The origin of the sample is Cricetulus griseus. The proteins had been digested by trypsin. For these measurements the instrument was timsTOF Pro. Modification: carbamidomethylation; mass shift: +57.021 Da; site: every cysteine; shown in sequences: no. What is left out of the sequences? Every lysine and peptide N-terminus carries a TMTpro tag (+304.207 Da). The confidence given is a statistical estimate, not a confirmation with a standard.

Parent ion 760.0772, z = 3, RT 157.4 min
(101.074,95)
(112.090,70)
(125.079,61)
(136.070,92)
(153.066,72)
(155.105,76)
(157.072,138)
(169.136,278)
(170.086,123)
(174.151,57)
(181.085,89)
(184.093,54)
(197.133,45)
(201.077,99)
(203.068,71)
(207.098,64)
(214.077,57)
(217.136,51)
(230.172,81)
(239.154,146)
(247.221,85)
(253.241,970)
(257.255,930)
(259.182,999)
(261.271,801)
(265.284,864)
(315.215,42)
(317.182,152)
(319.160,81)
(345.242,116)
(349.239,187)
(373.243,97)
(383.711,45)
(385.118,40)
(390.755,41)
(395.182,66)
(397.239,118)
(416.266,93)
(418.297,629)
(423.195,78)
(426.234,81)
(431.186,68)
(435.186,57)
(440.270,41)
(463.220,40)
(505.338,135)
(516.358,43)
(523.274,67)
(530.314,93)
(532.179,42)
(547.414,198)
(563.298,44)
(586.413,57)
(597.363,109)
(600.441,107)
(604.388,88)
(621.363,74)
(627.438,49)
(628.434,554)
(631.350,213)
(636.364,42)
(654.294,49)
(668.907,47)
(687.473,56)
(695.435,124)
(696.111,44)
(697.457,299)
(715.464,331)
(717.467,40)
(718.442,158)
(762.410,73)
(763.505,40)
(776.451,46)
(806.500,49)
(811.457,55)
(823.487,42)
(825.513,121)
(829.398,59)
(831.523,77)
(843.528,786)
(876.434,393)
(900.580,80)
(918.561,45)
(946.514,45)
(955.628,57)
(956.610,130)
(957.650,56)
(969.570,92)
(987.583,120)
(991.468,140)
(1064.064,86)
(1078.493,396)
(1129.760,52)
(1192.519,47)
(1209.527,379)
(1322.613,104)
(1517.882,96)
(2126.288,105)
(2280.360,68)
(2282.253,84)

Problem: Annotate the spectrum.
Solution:
ion	m/z
y5	631.350
y7	876.434
y8	991.468
y9	1078.493
y10	1209.527
y11	1322.613
b1	418.297
b3	628.434
b4	715.464
b5	843.528
b6	956.610
y10-NH3	1192.519
b4-H2O	697.457
b5-H2O	825.513
a3	600.441
a4	687.473
int(PLSQ)	426.234

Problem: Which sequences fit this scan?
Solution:
1. IPLSQLLMSDNMTINQR [near certain, 99%]

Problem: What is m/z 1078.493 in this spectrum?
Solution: The identity of the m/z 1078.493 peak is y9: the last 9 residues (SDNMTINQR), charge 1+.

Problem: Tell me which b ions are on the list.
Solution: b1, b3, b4, b5 and b6.

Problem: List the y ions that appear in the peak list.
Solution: y5, y7, y8, y9, y10 and y11.

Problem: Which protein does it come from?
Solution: Extended synaptotagmin-2 (Esyt2, A0A9J7G002), residues 563 to 579 (shared; other genes: 2).